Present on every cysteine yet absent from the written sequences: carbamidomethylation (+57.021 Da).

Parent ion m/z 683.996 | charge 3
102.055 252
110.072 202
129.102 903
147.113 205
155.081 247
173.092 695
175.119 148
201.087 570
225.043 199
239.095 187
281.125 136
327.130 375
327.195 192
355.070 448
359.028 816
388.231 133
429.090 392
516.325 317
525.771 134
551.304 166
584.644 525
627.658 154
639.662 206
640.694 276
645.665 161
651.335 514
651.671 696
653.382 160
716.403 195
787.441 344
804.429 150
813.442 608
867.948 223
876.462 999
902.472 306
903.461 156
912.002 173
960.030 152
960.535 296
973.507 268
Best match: not identified
Observed mass: 2048.966 Da

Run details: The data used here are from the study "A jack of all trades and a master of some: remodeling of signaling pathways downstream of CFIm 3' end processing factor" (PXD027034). The material is from Homo sapiens. Recorded for this sample: material: cultured cells (cell line). The mass spectrometer was Q Exactive HF.